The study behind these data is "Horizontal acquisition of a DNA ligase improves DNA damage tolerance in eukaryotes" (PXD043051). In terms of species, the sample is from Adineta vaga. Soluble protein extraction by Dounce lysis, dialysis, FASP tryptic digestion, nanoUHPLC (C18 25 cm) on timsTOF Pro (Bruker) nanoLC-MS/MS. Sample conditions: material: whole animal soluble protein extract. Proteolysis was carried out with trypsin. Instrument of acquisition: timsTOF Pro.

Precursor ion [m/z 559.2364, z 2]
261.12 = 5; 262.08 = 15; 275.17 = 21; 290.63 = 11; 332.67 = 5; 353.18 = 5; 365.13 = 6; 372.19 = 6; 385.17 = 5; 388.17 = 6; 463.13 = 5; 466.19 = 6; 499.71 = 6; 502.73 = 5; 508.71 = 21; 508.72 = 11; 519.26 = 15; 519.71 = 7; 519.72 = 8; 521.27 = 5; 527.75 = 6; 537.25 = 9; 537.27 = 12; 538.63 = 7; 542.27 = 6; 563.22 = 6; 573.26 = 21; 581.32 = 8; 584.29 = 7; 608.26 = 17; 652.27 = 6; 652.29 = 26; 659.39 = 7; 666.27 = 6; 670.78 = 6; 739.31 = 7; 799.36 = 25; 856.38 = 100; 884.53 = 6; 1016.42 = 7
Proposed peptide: TC(cam)GFDFN(deam)GAK
Certainty: 95%
PTMs: carbamidomethylation on C2 and deamidation on N7; Chemical formula: C48H68N12O17S; Precursor error: +3.3 ppm; Share of listed intensity explained: 52%; Cleavages seen: 6 of 9; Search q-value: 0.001; Precursor neutral mass: 1116.458 Da; Order not fixed by the main ion series: F6-N7, G8-K10
Peak annotations:
262.08: b2
275.17: y3
365.13: internal-C(cam)GF
372.19: y4-H2O
499.71: y9-H2O(2+)
508.71: y9(2+)
537.27: y5
652.29: y6
799.36: y7
856.38: y8
1016.42: y9